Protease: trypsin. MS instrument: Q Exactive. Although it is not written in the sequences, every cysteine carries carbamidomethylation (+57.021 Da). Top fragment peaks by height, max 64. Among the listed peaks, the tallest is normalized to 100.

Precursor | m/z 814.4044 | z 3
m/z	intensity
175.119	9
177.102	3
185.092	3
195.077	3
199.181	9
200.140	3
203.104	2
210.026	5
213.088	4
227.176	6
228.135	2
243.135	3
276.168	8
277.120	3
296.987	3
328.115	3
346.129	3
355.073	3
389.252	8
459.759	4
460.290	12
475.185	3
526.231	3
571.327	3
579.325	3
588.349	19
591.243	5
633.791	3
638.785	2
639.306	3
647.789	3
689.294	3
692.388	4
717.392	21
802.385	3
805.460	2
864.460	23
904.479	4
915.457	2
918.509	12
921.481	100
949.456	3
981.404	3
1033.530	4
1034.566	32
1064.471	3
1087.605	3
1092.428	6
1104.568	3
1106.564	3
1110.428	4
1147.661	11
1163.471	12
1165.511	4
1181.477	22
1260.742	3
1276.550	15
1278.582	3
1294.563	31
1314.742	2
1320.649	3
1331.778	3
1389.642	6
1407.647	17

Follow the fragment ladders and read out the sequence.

The neutral mass calculated from the precursor m/z 814.4044 and charge 3+ is 2440.191 Da.

The y series goes from the C-terminus, and its starting value is water plus a proton (19.018):
y1 175.119: +156.101 = R
y2 276.168: +101.049 = T
y3 389.252: +113.084 = L/I
y4 460.290: +71.038 = A
y5 588.349: +128.059 = Q
y6 717.392: +129.043 = E
y7 864.460: +147.068 = F
y8 921.481: +57.021 = G
y9 1034.566: +113.085 = L/I
y10 1147.661: +113.095 = L/I
y11 1260.742: +113.081 = L/I
y12 1331.778: +71.036 = A
MH+ - last y ion: 1109.42 = an unassigned stretch

The b series is read from the N-terminus and starts from a proton (1.007):
b? 346.129: +345.122 = an unassigned stretch
b? 981.404: +635.275 = an unassigned stretch
b? 1181.477: +200.073 = a gap that may be A + E (this step gives no order)
b? 1294.563: +113.086 = L/I
b? 1407.647: +113.084 = L/I

Given the precursor mass, the b ion at 981.404 and the y ion at 1331.778 break bonds that are 129.02 apart: E

So far the sequence reads [345.122][635.275]EALLLGFEQALTR, with masses in place of the unread parts. Read L as L or I.

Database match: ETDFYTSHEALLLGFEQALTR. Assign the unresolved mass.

Gap 345.122 -> ETD (345.117)
Gap 635.275 -> FYTSH (635.270)
Peptide mass: 2440.191 Da (calculated).

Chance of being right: 99%
Peak assignments: 921.481 (y8); 1034.566 (y9); 1294.563 (b11); 864.460 (y7); 1181.477 (b10); 717.392 (y6); 588.349 (y5); 1407.647 (b12); 1276.550 (b11-H2O); 460.290 (y4); 1163.471 (b10-H2O); 1147.661 (y10); 199.181 (LL-CO internal); 175.119 (y1); 276.168 (y2); 389.252 (y3); 227.176 (LL internal); 1092.428 (b9-H2O); 1389.642 (b12-H2O); 591.243 (b10^2); 213.088 (b2-H2O); 346.129 (b3); 571.327 (y5-NH3); 277.120 (FE internal); 647.789 (b11^2); 475.185 (b4-H2O); 1331.778 (y12); 328.115 (b3-H2O); 981.404 (b8); 1260.742 (y11); 1314.742 (y12-NH3); 638.785 (b11-H2O^2); 203.104 (a2)